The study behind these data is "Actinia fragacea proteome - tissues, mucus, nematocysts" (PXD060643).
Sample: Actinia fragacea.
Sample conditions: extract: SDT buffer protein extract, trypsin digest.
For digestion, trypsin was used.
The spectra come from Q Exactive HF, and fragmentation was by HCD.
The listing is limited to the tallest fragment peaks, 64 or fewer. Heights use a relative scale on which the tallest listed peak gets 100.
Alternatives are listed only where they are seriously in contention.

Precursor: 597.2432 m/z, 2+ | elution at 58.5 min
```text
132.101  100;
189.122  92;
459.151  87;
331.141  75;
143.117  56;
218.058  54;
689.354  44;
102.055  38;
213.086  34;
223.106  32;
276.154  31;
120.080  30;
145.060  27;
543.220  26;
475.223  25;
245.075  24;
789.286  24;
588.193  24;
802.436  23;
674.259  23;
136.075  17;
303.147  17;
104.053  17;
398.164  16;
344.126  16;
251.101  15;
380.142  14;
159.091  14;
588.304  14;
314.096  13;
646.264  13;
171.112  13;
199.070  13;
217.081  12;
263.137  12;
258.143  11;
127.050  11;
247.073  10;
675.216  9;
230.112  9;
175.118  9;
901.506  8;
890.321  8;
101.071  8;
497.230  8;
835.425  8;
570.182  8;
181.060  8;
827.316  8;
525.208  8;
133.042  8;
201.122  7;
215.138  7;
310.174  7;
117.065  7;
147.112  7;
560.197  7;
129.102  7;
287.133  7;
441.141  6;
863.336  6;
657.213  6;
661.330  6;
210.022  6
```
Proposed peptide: C[+57.0215]GLPDMDESGL 99%
Chemical formula: C47H76N12O20S2; Calculated monoisotopic mass: 1192.4740 Da; Error: -1.8 ppm; Share of listed intensity explained: 52%; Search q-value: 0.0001
Annotation: 132.101 y1 | 189.122 y2 | 459.151 PDMD internal | 331.141 b3 | 218.058 b2 | 102.055 Imm-E | 276.154 y3 | 543.220 b5 | 789.286 b7 | 588.193 PDMDE internal | 674.259 b6 | 303.147 a3 | 104.053 Imm-M | 344.126 PDM internal | 646.264 a6 | 171.112 y2-H2O | 258.143 y3-H2O | 525.208 b5-H2O | 133.042 a1 | 863.336 y8